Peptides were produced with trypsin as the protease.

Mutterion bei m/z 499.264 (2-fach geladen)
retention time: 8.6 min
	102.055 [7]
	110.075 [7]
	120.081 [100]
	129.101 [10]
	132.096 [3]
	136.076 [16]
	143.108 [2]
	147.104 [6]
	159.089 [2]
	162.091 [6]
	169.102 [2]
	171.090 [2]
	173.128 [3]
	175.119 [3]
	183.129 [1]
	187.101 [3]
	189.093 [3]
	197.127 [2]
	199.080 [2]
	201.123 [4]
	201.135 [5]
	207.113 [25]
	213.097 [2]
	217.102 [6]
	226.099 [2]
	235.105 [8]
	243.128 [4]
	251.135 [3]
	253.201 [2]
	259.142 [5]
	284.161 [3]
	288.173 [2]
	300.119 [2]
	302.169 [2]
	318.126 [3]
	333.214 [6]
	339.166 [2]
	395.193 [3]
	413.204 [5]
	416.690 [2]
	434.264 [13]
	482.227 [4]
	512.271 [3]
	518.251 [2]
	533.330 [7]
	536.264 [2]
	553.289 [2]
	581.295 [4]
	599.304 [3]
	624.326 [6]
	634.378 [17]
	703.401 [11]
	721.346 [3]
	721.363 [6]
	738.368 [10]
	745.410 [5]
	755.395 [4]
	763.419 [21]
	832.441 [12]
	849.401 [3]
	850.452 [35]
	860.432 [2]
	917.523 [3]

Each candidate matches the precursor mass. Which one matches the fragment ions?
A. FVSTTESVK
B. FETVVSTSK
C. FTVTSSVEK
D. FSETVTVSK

Answer: D

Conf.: confident, 99%
Peak identities: 102.055 (E immonium), 120.081 (F immonium), 129.101 (y_1-H2O+), 173.128 (TV-CO internal), 201.123 (TV internal), 207.113 (a_2+), 235.105 (b_2+), 284.161 (TVT-H2O internal), 302.169 (TVT internal), 333.214 (y_3+), 434.264 (y_4+), 533.330 (y_5+), 634.378 (y_6+), 745.410 (y_7-H2O+), 763.419 (y_7+), 832.441 (y_8-H2O+), 850.452 (y_8+)